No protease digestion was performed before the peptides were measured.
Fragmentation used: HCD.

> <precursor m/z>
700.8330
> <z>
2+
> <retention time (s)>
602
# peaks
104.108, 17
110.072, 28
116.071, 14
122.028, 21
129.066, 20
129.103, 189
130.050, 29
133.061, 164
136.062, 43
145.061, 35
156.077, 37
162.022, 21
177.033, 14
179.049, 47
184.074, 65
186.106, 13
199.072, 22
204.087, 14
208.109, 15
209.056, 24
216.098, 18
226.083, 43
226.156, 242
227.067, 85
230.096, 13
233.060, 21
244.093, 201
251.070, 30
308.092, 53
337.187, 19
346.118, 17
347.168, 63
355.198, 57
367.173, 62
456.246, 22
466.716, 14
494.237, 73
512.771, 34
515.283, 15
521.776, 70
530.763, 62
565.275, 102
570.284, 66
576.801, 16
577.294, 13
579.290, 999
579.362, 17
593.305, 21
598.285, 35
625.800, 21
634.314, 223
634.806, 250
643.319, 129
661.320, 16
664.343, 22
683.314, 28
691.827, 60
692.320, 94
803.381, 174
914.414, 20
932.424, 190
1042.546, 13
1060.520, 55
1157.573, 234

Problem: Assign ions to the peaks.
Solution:
347.168  y3
494.237  y4
565.275  y5
803.381  y7
932.424  y8
466.716  y8^2+
1060.520  y9
530.763  y9^2+
1157.573  y10
579.290  y10^2+
643.319  y11^2+
244.093  b2
598.285  b5
634.314  b11^2+
914.414  y8-H2O
570.284  y10-H2O^2+
634.806  y11-NH3^2+
226.083  b2-H2O
227.067  b2-NH3
625.800  b11-NH3^2+
216.098  a2
691.827  precursor-H2O^2+
692.320  precursor-NH3^2+
226.156  internal PK
337.187  internal PKE-H2O
355.198  internal PKE
456.246  internal PKET
593.305  internal PKETH
664.343  internal PKETHA
110.072  Imm-H

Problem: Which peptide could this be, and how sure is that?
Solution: DQPKETHAFGRD [firm, 99%]

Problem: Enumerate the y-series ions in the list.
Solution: y3, y4, y5, y7, y8, y9, y10 and y11.

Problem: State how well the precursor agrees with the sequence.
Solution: With a calculated m/z of 700.8313, the error comes to +2.4 ppm.

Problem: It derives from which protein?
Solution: Ester hydrolase C11orf54 homolog (Q91V76), residues 304 to 315 (other genes whose proteins hold it: 1).